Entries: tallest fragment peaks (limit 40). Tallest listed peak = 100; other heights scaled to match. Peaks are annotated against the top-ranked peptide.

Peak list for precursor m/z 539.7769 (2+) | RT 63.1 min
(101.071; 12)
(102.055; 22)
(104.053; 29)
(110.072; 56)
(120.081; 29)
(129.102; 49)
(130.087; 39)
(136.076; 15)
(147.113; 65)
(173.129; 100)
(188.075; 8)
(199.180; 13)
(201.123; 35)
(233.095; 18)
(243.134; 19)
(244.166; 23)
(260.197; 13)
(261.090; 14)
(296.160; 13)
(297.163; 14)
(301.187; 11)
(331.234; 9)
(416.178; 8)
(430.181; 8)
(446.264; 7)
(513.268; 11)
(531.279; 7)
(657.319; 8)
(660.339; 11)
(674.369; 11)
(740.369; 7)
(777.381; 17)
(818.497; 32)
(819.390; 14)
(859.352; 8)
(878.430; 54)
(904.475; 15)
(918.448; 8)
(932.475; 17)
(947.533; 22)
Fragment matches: y1 (147.113), y2 (260.197), y3 (331.234), y4 (446.264), y6 (674.369), y7 (777.381), y8 (878.430), b2 (201.123), y1-H2O (129.102), y1-NH3 (130.087), a2 (173.129), immonium E (102.055)
Interpretation: SLTCEVDALK [0.99]
Chemical formula: C45H79N11O17S
Theoretical neutral mass: 1077.5376 Da
Explained intensity: 48%
Bond coverage: 7 of 9
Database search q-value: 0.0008
Protein match: Vimentin (Vim, P20152)
Protein positions: 325-334
Residues the ladder does not order: S1-L2, E5-V6

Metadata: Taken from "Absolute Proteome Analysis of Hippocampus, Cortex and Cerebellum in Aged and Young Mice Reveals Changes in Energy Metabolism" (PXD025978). Derived from Mus musculus. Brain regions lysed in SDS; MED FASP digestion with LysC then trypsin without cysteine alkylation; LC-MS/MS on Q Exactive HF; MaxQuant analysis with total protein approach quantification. Sample details: strain: C57BL/10J; extract: SDS lysate, MED FASP LysC and trypsin digest. The proteins were cleaved with trypsin. MS2 spectra: HCD, acquired on Q Exactive HF.